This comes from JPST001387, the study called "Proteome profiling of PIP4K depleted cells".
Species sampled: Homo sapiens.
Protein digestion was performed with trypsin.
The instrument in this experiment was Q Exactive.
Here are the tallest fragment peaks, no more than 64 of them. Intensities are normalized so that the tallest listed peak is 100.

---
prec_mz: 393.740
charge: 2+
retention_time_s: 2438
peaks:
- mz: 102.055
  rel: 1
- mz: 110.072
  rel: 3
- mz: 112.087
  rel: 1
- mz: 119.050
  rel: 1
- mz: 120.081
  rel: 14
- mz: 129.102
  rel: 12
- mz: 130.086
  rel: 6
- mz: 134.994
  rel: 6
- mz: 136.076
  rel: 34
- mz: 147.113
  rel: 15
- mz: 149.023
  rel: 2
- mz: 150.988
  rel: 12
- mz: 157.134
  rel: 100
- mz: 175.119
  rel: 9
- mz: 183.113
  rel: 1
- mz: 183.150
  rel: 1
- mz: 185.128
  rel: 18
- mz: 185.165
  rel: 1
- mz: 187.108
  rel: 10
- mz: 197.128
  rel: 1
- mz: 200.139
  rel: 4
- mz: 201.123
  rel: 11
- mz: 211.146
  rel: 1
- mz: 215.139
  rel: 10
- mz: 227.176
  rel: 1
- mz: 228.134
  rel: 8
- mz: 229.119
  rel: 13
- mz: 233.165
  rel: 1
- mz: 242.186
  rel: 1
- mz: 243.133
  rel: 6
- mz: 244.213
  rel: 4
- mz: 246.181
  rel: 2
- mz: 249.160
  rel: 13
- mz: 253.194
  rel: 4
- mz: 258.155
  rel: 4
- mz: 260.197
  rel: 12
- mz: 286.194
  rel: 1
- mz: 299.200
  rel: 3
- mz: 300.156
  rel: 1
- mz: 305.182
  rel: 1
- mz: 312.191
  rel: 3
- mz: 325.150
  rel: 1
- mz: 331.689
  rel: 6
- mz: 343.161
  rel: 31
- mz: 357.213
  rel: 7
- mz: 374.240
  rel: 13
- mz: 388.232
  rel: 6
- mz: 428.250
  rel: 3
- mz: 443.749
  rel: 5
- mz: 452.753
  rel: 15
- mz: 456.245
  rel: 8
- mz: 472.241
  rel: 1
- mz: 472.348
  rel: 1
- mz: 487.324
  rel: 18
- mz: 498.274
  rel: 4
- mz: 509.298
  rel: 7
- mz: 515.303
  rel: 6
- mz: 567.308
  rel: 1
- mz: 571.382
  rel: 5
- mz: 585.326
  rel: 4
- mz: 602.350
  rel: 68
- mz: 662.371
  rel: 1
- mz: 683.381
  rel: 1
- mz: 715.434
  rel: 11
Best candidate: ALDLNLK (confidence 0.98)
Mods: none
Chemical formula: C35H63N9O11
Theoretical neutral mass: 785.4647 Da
Intensity explained: 63%
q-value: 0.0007
Neutral mass: 785.465 Da
What each peak is:
- 129.10: y1-H2O
- 130.09: y1-NH3
- 147.11: y1
- 157.13: a2
- 185.13: b2
- 200.14: internal-LN-CO
- 201.12: internal-LD-CO
- 228.13: internal-LN
- 229.12: internal-LD
- 242.19: y2-H2O
- 260.20: y2
- 300.16: b3
- 343.16: internal-DLN
- 357.21: y3-NH3
- 374.24: y3
- 456.25: internal-LDLN
- 487.32: y4
- 585.33: y5-NH3
- 602.35: y5
- 715.43: y6